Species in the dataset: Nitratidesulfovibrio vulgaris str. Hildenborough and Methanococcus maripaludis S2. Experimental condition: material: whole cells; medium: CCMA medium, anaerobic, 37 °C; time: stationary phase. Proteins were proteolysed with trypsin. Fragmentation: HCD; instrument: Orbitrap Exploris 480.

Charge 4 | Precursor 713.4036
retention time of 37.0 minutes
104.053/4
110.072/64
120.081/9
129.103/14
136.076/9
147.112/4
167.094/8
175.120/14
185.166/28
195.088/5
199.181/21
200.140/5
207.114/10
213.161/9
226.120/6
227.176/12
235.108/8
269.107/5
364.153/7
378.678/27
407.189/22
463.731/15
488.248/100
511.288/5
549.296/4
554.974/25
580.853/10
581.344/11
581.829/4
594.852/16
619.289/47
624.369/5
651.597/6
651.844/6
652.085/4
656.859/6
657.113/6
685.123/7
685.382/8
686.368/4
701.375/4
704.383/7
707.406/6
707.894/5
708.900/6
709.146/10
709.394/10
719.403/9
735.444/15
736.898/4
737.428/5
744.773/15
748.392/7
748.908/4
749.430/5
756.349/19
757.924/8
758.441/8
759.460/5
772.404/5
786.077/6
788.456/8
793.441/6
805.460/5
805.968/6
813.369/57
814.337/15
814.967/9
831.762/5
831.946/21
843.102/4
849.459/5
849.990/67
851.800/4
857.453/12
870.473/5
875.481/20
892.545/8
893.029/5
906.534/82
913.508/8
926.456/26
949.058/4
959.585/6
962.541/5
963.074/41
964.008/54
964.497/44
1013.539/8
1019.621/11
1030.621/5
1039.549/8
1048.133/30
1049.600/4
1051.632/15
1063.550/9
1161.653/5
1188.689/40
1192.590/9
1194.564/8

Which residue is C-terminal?
Arginine, written R.

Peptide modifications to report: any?
No modification to report.

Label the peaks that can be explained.
- 104.053: immonium M
- 110.072: immonium H
- 167.094: internal-GH-CO
- 175.120: y1
- 195.088: internal-GH
- 199.181: a2
- 226.120: internal-PQ
- 227.176: b2
- 269.107: internal-HM
- 378.678: y6++
- 407.189: y7++
- 463.731: y8++
- 488.248: y4
- 511.288: internal-PQTLA
- 554.974: y15+++
- 594.852: b10++
- 619.289: y5
- 656.859: y23++++
- 657.113: y23++++ isotope
- 707.406: b12++
- 708.900: prec-H2O++++
- 709.146: prec-NH3++++
- 709.394: prec-NH3++++ isotope
- 719.403: y13++
- 744.773: b20+++
- 756.349: y6
- 757.924: b13++
- 788.456: b21+++
- 805.460: b14-H2O++
- 805.968: b14-H2O++ isotope
- 813.369: y7
- 849.990: b15++
- 851.800: y22+++
- 875.481: y23+++
- 906.534: b16++
- 926.456: y8
- 963.074: b17++
- 1019.621: b18++
- 1039.549: y9
- 1048.133: b19++
- 1051.632: b9
- 1188.689: b10

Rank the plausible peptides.
LLAQILRNEHPQTLALILGHMPSER (0.99)